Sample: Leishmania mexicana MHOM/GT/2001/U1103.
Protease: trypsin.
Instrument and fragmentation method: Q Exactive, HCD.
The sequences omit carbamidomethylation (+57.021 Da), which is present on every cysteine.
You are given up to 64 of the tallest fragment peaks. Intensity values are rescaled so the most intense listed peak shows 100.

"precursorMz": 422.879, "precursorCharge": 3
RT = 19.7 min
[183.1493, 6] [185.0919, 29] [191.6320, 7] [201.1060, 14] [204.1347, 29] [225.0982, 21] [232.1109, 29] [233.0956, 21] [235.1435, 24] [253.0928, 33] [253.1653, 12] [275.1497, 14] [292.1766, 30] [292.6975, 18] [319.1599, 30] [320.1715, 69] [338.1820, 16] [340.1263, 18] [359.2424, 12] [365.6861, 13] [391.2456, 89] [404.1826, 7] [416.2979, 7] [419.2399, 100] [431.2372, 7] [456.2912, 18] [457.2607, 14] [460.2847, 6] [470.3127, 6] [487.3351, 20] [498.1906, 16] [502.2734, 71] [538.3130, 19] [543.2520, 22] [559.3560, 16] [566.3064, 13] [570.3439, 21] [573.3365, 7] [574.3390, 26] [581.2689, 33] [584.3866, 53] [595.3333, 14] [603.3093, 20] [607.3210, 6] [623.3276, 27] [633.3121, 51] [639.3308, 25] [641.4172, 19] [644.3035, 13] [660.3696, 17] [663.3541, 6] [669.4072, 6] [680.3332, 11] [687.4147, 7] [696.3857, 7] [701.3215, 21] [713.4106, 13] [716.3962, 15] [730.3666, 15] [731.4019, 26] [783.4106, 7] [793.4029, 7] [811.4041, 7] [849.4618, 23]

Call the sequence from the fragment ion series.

The precursor's neutral mass is 1265.615 Da, given m/z 422.879 and charge 3+.

y-ion ladder, read starting at the C-terminus, from H2O plus a proton (19.018):
y2 204.1347: +185.1169 = possibly G + K (order not shown)
y3 319.1599: +115.0252 = D
y5 543.2520: +224.0921 = possibly H + S (order not shown)
y6 644.3035: +101.0515 = T
y7 701.3215: +57.0180 = G
Last y ion to whole peptide (MH+): 565.30 = a stretch of undetermined residues

b series, read from the N-terminus, beginning at a proton (1.007):
b2 320.1715: +319.1642 = possibly R + Y (order not shown)
b3 419.2399: +99.0684 = V
b4 566.3064: +147.0665 = F
b5 623.3276: +57.0212 = G
b7 811.4041: +188.0765 = possibly G + M, or S + T (order not shown)

Between the cleavages of b 811.4041 and y 543.2520, by the precursor mass: 87.03 = S
Between the cleavages of b 811.4041 and y 319.1599, by the precursor mass: 137.07 = H

Sequence with mass gaps: [gap 319.1642]VFGTSHD[gap 185.1169].

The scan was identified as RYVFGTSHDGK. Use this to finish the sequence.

319.1642 = RY (calculated 319.164)
185.1169 = GK (calculated 185.116)
Peptide mass: 1265.615 Da (calculated).

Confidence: high, 99%
Fragment matches: 204.13 = y2, 275.15 = b4-NH3(2+), 292.18 = a2, 319.16 = y3, 320.17 = b2, 340.13 = int. SHD, 391.25 = a3, 419.24 = b3, 538.31 = a4, 543.25 = y5, 566.31 = b4, 595.33 = a5, 623.33 = b5, 644.30 = y6, 701.32 = y7, 783.41 = a7, 793.40 = b7-H2O, 811.40 = b7